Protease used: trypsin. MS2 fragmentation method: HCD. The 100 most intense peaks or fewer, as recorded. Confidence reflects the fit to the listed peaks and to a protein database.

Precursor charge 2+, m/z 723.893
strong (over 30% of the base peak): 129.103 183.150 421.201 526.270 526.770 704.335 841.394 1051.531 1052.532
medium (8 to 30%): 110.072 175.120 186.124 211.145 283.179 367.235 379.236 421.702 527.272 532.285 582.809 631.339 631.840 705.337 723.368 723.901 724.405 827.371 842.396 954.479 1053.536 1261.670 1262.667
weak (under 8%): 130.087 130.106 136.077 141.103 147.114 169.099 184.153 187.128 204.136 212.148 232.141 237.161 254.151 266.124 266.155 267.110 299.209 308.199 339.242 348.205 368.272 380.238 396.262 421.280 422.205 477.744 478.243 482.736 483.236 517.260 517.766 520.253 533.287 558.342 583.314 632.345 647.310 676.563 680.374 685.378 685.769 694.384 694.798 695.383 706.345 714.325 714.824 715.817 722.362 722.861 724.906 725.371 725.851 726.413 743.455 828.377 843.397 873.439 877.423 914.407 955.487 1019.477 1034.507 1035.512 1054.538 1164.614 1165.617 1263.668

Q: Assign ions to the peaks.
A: 175.120 y1 +R, 532.285 y5, 647.310 y6 +D, 704.335 y7 +G, 841.394 y8 +H, 421.201 y8²⁺, 954.479 y9 +I, 477.744 y9²⁺, 1051.531 y10 +P, 526.270 y10²⁺, 1164.614 y11 +L, 582.809 y11²⁺, 1261.670 y12 +P, 631.339 y12²⁺, 186.124 b2 +GK, 283.179 b3 +P, 396.262 b4 +L, 743.455 b7 +PIH, 1034.507 y10-NH3, 517.260 y10-H2O²⁺, 169.099 b2-NH3, 266.155 b3-NH3, 379.236 b4-NH3, 723.901 p²⁺, 183.150 internal PL-CO, 211.145 internal PL, 308.199 internal PLP, 339.242 internal KPL, 348.205 internal PIH, 421.280 internal PLPI, 520.253 internal PIHGD, 558.342 internal PLPIH, 110.072 immonium H, 184.153 internal PL-CO isotope, 187.128 b2 isotope, 212.148 internal PL isotope, 380.238 b4-NH3 isotope, 421.702 y8²⁺ isotope, 422.205 y8²⁺ 2nd isotope, 478.243 y9²⁺ isotope, 517.766 y10-H2O²⁺ isotope, 526.770 y10²⁺ isotope, 527.272 y10²⁺ 2nd isotope, 533.287 y5 isotope, 583.314 y11²⁺ isotope, 631.840 y12²⁺ isotope, 632.345 y12²⁺ 2nd isotope, 705.337 y7 isotope, 706.345 y7 2nd isotope, 724.405 p²⁺ isotope, 724.906 p²⁺ 2nd isotope, 842.396 y8 isotope, 843.397 y8 2nd isotope, 955.487 y9 isotope, 1035.512 y10-NH3 isotope, 1052.532 y10 isotope, 1053.536 y10 2nd isotope, 1054.538 y10 3rd isotope, 1165.617 y11 isotope, 1262.667 y12 isotope, 1263.668 y12 2nd isotope

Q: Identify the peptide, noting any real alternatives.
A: GKPLPIHGDGSNVR [0.99]